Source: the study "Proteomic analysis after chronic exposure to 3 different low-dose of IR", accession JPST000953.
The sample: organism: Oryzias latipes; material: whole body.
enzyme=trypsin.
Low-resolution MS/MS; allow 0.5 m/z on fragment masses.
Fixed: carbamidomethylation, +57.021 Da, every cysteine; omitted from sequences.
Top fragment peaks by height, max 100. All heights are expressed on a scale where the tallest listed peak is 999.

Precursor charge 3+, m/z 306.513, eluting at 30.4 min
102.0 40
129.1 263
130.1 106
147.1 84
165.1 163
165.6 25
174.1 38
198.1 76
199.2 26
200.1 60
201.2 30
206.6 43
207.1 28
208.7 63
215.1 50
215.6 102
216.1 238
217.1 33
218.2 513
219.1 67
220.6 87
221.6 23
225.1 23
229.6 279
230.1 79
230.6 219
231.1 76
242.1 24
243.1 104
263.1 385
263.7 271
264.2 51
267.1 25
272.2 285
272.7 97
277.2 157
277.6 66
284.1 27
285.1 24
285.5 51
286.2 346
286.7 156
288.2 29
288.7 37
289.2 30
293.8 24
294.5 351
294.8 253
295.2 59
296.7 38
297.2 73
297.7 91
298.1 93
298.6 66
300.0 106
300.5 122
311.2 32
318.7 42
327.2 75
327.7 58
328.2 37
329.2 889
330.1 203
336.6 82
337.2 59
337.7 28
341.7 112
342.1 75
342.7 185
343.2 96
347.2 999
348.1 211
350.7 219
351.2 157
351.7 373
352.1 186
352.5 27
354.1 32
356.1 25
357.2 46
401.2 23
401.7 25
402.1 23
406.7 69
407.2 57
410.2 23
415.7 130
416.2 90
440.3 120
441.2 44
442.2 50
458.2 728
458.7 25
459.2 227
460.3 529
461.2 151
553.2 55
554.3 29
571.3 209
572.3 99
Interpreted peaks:
- 147.1: y1+
- 218.2: y2+
- 347.2: y3+
- 460.3: y4+
- 351.7: y6++
- 415.7: y7++
- 216.1: b2+
- 329.2: b3+
- 458.2: b4+
- 229.6: b4++
- 571.3: b5+
- 286.2: b5++
- 350.7: b6++
- 129.1: y1-H2O+
- 440.3: b4-H2O+
- 461.2: y4+ isotope
- 572.3: b5+ isotope
Likeliest peptide: SKIQ(deam)LEAK - 98%
Chemical formula: C40H72N10O14; Theoretical neutral mass: 916.5229 Da; Intensity explained: 47%; Backbone bonds with an ion: 7 of 7; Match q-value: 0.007; Order not fixed by the main ion series: none